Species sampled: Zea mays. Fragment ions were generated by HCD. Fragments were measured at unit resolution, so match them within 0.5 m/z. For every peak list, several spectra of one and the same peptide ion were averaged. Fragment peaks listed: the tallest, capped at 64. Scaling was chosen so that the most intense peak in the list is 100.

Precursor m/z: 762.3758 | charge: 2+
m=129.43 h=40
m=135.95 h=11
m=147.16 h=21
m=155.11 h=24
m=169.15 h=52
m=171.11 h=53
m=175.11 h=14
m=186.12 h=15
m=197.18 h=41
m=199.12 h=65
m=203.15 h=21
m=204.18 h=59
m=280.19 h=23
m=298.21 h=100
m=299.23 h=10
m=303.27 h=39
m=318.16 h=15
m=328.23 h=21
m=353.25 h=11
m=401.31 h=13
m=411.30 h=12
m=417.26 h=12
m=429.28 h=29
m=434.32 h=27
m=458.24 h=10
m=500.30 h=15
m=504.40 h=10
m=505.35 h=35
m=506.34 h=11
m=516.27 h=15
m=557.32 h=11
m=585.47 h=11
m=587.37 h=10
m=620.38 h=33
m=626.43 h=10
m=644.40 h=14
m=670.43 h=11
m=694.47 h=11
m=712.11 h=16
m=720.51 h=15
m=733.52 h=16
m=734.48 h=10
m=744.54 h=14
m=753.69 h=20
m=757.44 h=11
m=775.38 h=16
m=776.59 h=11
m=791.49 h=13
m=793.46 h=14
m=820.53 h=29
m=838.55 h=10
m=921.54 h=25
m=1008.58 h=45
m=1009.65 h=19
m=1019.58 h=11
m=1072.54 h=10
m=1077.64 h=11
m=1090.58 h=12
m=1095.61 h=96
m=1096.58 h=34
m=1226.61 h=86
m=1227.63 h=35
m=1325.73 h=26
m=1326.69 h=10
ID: TPVMSSTSIDAMVGK (confidence 0.99)
Chemical formula: C63H110N16O23S2
Explained intensity: 69%
Residues whose order the peaks leave open: none
Annotation: {"y1": 147.16, "y2": 204.18, "y3": 303.27, "y4": 434.32, "y5": 505.35, "y6": 620.38, "y7": 733.52, "y8": 820.53, "y9": 921.54, "y10": 1008.58, "y11": 1095.61, "y12": 1226.61, "y13": 1325.73, "y14^2": 712.11, "b2": 199.12, "b3": 298.21, "b4": 429.28, "b5": 516.27, "b8": 791.49, "b10": 1019.58, "b11": 1090.58, "y2-18": 186.12, "y4-17": 417.26, "b3-18": 280.19, "b4-18": 411.30, "b11-18": 1072.54, "a2": 171.11, "a4": 401.31, "precursor-18^2": 753.69, "y5 13C": 506.34, "y10 13C": 1009.65, "y11 13C": 1096.58, "y12 13C": 1227.63, "y13 13C": 1326.69}